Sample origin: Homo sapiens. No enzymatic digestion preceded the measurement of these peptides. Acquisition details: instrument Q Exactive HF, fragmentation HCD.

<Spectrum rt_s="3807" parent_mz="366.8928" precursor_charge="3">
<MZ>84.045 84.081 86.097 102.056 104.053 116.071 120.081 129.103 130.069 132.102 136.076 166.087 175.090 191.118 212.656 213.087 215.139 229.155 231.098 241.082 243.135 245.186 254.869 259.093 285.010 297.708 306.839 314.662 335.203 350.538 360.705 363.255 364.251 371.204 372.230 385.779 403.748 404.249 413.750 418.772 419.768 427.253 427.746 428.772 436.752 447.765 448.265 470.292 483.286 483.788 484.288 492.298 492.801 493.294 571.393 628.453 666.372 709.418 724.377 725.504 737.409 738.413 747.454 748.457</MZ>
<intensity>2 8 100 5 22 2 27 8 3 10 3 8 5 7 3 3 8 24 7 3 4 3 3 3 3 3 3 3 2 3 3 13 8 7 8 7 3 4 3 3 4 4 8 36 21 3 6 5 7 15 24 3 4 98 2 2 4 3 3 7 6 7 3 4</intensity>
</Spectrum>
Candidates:
1) LEERGRILL: about even
2) LEERGRILI: about even
Precursor neutral mass: 1097.657 Da
Peak annotations for the first candidate: 86.097 imm. L/I | 493.294 y8^2+ | 428.772 y7^2+ | 484.288 b8^2+ | 132.102 y1 | 427.746 b7^2+ | 215.139 a2 | 364.251 y6^2+ | 371.204 b6^2+ | 231.098 internal-EE-28 | 102.056 imm. E | 243.135 b2 | 419.768 y7-18^2+ | 724.377 b6-17 | 245.186 y2 | 241.082 internal-EE-18 | 259.093 internal-EE | 84.045 imm. E-18 | 571.393 y5